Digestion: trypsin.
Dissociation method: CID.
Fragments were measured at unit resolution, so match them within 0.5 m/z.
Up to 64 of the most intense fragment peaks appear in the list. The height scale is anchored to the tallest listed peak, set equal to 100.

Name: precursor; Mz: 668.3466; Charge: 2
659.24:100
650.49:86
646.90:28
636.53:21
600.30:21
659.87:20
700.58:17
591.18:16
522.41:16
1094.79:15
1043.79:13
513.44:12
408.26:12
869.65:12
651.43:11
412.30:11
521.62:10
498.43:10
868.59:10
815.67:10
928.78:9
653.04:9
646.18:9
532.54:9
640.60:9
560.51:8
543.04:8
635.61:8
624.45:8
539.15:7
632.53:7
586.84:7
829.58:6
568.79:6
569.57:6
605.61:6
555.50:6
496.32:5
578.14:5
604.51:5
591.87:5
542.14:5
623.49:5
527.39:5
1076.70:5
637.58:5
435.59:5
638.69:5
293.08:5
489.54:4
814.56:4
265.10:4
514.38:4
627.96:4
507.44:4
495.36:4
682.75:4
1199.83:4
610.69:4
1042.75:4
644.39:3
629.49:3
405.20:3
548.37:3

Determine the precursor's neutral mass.
Evaluating 2 × (m/z − 1.00728) gives 1334.679 Da.

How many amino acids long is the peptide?
A total of 11 residues.

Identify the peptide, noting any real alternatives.
YEDLDGK[Label:13C(6)15N(2)]K[Label:13C(6)15N(2)]ESK[Label:13C(6)15N(2)]
Confidence: almost certain

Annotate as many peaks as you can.
y(4) (507.44) | y(6) (700.58) | y(7) (815.67) | y(8) (928.78) | y(9) (1043.79) | y(9) 2+ (522.41) | b(3) (408.26) | b(4) (521.62) | b(5) (636.53) | b(7) (829.58) | b(9) (1094.79) | y(4)-H2O (489.54) | y(6)-H2O (682.75) | y(9)-H2O 2+ (513.44) | b(9)-H2O (1076.70) | precursor-H2O 2+ (659.24) | b(5) M+1 (637.58)

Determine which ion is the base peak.
The signal at m/z 659.24 is annotated precursor-H2O 2+: the whole peptide after loss of water.

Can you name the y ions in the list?
y4, y6, y7, y8 and y9.

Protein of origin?
Phosphoglycerate kinase (pgk, A6QF82), residues 120 to 130.

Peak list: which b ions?
b3, b4, b5, b7 and b9.